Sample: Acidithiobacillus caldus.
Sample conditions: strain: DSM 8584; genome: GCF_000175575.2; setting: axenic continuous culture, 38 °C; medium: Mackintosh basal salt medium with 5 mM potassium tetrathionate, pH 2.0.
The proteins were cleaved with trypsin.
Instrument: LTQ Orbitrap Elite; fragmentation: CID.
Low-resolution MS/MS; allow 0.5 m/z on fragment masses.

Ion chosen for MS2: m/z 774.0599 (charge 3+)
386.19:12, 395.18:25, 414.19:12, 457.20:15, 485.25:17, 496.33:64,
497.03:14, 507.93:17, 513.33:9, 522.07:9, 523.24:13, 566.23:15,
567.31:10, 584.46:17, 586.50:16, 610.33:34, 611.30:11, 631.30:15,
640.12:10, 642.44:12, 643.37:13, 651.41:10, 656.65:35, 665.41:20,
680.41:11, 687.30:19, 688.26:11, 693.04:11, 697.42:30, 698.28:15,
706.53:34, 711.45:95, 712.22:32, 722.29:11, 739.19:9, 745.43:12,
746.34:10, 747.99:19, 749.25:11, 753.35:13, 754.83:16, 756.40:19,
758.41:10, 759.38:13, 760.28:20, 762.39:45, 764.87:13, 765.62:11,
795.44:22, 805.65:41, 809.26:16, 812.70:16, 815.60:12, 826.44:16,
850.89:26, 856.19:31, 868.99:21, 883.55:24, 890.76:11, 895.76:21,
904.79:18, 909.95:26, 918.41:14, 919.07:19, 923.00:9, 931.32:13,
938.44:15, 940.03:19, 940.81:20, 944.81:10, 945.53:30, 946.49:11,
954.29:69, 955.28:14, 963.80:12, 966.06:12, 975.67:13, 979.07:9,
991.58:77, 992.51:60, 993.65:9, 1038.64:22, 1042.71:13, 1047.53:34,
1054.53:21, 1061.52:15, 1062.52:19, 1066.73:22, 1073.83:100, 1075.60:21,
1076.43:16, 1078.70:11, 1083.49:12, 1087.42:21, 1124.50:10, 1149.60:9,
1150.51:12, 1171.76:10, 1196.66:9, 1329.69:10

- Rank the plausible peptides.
  NLDVAALEQEIDANLTSQGYR - 90%

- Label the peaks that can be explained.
  1073.83,b_20(2+)
711.45,y_6
954.29,b_9 or b_18-H2O(2+)
496.33,b_5-NH3
805.65,b_15(2+)
656.65,b_12(2+)
610.33,y_5
856.19,b_16(2+)
697.42,b_7
395.18,y_3
868.99,y_15(2+)
747.99,y_13(2+)
940.03,y_17(2+)
904.79,y_16(2+)
584.46,b_6
812.70,y_14(2+)
826.44,b_8
698.28,b_7 13C
938.44,y_8
523.24,y_4
1083.49,b_10
963.80,b_18(2+)
680.41,b_7-NH3
611.30,y_5 13C
1124.50,y_10
513.33,b_5
1196.66,b_11

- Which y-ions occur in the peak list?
  y3, y4, y5, y6, y8, y10, y13, y14, y15, y16 and y17.

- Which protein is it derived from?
  Conjugal transfer protein TraT (BAE27_11860, A0A1E7YWM8), residues 72 to 92.

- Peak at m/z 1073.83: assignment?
  m/z 1073.83 represents b_20(2+), namely the first 20 residues (NLDVAALEQEIDANLTSQGY), charge 2+.

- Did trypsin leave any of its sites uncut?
  No site was missed.